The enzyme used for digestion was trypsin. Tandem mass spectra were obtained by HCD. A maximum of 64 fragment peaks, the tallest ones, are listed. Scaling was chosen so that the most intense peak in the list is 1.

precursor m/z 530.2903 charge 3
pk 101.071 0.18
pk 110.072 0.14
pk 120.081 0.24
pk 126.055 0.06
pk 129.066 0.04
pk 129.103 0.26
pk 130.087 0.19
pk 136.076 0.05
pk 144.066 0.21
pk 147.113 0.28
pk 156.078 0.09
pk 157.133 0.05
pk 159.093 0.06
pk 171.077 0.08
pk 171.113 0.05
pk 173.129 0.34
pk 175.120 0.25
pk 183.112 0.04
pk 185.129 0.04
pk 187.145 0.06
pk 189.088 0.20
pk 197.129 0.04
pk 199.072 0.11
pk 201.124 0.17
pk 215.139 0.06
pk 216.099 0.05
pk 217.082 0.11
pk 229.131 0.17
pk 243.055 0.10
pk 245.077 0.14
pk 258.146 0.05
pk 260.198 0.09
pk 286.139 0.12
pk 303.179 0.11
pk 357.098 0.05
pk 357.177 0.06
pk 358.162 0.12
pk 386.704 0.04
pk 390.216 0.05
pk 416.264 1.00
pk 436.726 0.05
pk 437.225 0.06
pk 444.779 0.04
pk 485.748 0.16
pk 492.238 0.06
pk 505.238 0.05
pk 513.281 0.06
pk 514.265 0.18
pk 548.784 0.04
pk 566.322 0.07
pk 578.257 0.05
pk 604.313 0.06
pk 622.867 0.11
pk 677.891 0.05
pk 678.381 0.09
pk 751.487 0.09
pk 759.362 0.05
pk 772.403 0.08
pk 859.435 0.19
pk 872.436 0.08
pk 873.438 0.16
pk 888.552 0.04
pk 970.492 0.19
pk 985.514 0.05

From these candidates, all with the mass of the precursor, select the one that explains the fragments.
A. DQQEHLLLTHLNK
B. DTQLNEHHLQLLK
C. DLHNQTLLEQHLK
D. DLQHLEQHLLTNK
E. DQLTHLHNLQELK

DTQLNEHHLQLLK (B). Per candidate, the matched b and y ions number 1 for A, 9 for B, 2 for C, 2 for D and 4 for E.

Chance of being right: 99%
Peak assignments: y1 at 147.113 | y2 at 260.198 | y3^2 at 187.145 | y6 at 751.487 | y7 at 888.552 | y7^2 at 444.779 | y9^2 at 566.322 | y10^2 at 622.867 | b2 at 217.082 | y1-H2O at 129.103 | y1-NH3 at 130.087 | y11-H2O^2 at 677.891 | y11-NH3^2 at 678.381 | b2-H2O at 199.072 | a2 at 189.088 | internal-LNE at 357.177 | Imm-Q at 101.071 | Imm-H at 110.072